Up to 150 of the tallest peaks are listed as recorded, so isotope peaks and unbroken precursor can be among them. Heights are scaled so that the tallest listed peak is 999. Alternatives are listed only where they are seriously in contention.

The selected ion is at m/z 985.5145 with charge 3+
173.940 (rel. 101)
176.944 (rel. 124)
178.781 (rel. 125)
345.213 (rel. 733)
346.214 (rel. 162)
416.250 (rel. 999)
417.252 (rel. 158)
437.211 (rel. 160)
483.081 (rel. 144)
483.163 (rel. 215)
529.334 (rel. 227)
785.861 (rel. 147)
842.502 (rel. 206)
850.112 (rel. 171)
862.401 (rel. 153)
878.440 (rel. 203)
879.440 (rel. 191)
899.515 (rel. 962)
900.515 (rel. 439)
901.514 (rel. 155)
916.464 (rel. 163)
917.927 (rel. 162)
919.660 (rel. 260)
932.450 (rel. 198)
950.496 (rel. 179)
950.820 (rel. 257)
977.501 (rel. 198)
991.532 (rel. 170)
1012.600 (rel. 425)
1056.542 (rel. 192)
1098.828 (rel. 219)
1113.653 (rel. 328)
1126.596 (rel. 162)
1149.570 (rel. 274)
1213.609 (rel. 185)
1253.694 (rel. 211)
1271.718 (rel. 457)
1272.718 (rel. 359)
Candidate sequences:
1. ELTKEGLNTYYEELGTTLGEALIAPTK: 90%
Mods: none | Elemental formula: C132H212N30O46 | Matched intensity: 65% | Bonds covered: 10 of 26 | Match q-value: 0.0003 | Protein match: Phosphoribosylformylglycinamidine cyclo-ligase (purM, C0D493) | Protein positions: 201-227 | Precursor neutral mass: 2953.522 Da | Residues whose order the peaks leave open: E1-Y10, Y11-E13, G15-T16, E20-L22, P25-K27
Fragment ions:
m/z 345.21: y3
m/z 416.25: y4
m/z 529.33: y5
m/z 842.50: y8
m/z 899.52: y9
m/z 1012.60: y10
m/z 1113.65: y11
m/z 1271.72: y13
m/z 1149.57: b10
m/z 785.86: b13++
m/z 1213.61: b22++
m/z 1253.69: y13-H2O
m/z 862.40: b15-NH3++
m/z 346.21: y3 M+1
m/z 417.25: y4 M+1
m/z 900.52: y9 M+1
m/z 901.51: y9 M+2
m/z 1272.72: y13 M+1

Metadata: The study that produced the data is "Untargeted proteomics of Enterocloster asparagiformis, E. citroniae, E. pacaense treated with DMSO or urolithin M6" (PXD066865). The sample: material: cell lysate; treatment: vehicle (DMSO); time: 4 h. For digestion, trypsin was used. Acquisition was done on Orbitrap Fusion.